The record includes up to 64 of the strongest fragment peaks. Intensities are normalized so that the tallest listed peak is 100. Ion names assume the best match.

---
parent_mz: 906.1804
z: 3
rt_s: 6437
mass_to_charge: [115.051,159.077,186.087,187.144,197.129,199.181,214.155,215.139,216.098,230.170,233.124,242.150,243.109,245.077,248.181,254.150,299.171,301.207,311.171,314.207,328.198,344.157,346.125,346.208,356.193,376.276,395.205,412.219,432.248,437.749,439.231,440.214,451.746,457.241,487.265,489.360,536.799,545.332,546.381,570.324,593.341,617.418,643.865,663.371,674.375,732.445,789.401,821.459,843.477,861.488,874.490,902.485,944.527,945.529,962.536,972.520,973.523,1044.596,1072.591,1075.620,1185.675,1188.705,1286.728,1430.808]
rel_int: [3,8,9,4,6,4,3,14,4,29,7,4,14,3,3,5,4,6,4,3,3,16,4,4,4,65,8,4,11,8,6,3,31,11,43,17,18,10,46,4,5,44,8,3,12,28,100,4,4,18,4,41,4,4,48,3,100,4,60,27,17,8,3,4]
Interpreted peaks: 789.401 b5, 973.523 b7, 376.276 y1, 1072.591 b8, 962.536 y7, 546.381 y3, 617.418 y4, 902.485 b6, 230.170 cleaved tag, 732.445 y5, 1075.620 y8, 861.488 y6, 1185.675 b9, 489.360 y2, 344.157 internal TGGQ, 215.139 internal LT, 243.109 internal GGQ, 674.375 b4, 432.248 b2, 545.332 b3, 186.087 internal GQ, 159.077 internal TG, 1188.705 y9, 301.207 b1, 197.129 internal LT-H2O, 1430.808 y12, 356.193 internal GGQL, 216.098 internal TGG, 1044.596 a8, 346.125 internal TED, 242.150 internal QL, 945.529 a7, 299.171 internal GQL, 874.490 a6, 187.144 internal LT-CO, 944.527 y7-H2O, 843.477 y6-H2O, 314.207 internal VLT, 115.051 internal GG, 214.155 internal QL-CO, 1286.728 b10, 245.077 internal ED
Top candidate: (tmt)-AMLEDIAVLTGGQLITEDAGLK(tmt) (confidence 0.99)
Modifications: a TMT 6/10/11-plex tag on the N-terminus and a TMT 6/10/11-plex tag on K22
Theoretical neutral mass: 2715.5134 Da
Bonds covered: 19 of 21
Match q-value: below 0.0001
Neutral mass: 2715.519 Da
Order taken from the database: G11-Q13

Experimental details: Species sampled: Synechococcus elongatus PCC 7942 = FACHB-805. The sample: strain: PCC 7942. Protease used: trypsin. Data were collected on Q Exactive HF.